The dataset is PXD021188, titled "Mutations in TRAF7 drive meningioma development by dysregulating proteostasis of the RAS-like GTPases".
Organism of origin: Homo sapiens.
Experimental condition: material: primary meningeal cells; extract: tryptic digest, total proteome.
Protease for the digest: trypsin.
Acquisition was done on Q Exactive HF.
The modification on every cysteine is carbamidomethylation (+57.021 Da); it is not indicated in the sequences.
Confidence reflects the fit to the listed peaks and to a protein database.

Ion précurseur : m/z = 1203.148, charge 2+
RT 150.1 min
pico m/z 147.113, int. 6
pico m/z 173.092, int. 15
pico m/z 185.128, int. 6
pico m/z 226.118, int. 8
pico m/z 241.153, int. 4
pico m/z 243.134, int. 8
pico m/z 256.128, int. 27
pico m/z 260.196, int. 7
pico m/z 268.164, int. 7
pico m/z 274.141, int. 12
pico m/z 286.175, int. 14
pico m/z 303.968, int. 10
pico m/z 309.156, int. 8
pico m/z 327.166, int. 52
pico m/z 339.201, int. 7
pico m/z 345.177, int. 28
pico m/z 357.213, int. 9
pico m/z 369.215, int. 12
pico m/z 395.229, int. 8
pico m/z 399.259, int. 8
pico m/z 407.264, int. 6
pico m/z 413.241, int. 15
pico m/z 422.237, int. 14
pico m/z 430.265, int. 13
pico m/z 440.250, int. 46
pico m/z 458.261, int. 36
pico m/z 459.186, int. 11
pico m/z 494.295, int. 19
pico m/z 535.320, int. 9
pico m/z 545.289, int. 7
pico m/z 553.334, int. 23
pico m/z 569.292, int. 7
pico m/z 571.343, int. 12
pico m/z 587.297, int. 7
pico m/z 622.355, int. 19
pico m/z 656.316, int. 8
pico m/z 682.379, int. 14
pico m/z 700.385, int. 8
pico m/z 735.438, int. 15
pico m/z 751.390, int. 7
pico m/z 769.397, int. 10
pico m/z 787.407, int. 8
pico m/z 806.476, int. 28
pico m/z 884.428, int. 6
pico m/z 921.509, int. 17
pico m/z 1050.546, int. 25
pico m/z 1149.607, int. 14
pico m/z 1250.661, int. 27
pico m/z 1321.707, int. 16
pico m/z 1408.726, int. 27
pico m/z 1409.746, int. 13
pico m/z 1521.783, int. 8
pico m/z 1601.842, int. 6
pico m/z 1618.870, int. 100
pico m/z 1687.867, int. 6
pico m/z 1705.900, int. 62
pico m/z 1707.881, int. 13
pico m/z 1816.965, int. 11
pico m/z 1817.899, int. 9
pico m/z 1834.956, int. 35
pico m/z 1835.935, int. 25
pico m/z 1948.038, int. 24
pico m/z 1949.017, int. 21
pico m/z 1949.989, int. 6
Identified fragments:
1618.870,y15
1705.900,y16
327.166,b4-H2O
440.250,b5-H2O
458.261,b5
1834.956,y17
806.476,y7
345.177,b4
1408.726,y13
256.128,b3-H2O
1250.661,y11
1050.546,y9
1948.038,y18
553.334,b6-H2O
494.295,y4
622.355,y5
921.509,y8
1321.707,y12
735.438,y6
173.092,b2
286.175,internal TAL
1149.607,y10
682.379,b7-H2O
430.265,a5
369.215,internal PLSA
571.343,b6
274.141,b3
769.397,b8-H2O
1817.899,y17-NH3
357.213,internal ATAL
700.385,b7
399.259,internal TALL
243.134,internal LE
787.407,b8
268.164,internal TAL-H2O
260.196,y2
1601.842,y15-NH3
1687.867,y16-H2O
147.113,y1
407.264,y3
185.128,internal AL
Candidate sequences:
1. TATALLESPLSATVEDALQSFLK	99%
Matched intensity: 78%
Bonds covered: 20 of 22
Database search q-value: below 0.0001
Protein match: Regulator of microtubule dynamics protein 3 (RMDN3, Q96TC7)
Residues: 386-408
Taxon: Homo sapiens